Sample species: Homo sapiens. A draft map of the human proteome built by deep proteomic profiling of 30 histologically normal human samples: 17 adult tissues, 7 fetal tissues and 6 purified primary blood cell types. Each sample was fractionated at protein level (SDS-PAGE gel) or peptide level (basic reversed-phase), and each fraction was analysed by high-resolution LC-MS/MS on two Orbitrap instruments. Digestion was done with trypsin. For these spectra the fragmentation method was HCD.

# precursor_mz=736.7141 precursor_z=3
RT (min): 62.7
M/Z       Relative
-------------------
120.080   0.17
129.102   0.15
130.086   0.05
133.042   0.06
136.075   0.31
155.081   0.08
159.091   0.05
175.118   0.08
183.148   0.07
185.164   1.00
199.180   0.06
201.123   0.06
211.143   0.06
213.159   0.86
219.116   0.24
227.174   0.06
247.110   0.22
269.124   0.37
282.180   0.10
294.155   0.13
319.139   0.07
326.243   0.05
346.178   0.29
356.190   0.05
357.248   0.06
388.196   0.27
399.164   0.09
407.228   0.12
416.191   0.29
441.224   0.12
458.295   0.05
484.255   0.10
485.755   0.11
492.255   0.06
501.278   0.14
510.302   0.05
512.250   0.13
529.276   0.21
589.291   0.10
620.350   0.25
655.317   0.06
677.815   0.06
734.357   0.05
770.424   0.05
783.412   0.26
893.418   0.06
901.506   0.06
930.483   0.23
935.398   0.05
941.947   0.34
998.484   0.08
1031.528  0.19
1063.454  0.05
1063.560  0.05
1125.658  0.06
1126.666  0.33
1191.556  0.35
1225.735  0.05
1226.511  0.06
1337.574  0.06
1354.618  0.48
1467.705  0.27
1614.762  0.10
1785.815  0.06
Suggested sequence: IVLPGNFLYC(+57.02)TFYGRPYK - 0.99
Formula: C107H154N24O25S
Theoretical neutral mass: 2207.1238 Da
Precursor error: -1.5 ppm
Intensity explained: 65%
Bond coverage: 12 of 17
Measured neutral mass: 2207.120 Da
Order taken from the database: I1-V2, G5-N6, G14-R15, P16-K18
Peaks accounted for:
m/z 120.080: imm(F)
m/z 129.102: y1-H2O
m/z 130.086: y1-NH3
m/z 133.042: imm(C(cam))
m/z 136.075: imm(Y)
m/z 155.081: int(PG)
m/z 183.148: int(LP-CO)
m/z 185.164: a2
m/z 211.143: int(LP)
m/z 213.159: b2
m/z 269.124: int(PGN)
m/z 319.139: int(GNF)
m/z 326.243: b3
m/z 407.228: y3
m/z 416.191: int(PGNF)
m/z 529.276: int(PGNFL)
m/z 620.350: y5
m/z 677.815: y10^2+
m/z 734.357: y11^2+
m/z 783.412: y6
m/z 893.418: y14^2+
m/z 930.483: y7
m/z 941.947: y15^2+
m/z 998.484: y16^2+
m/z 1031.528: y8
m/z 1191.556: y9
m/z 1354.618: y10
m/z 1467.705: y11
m/z 1614.762: y12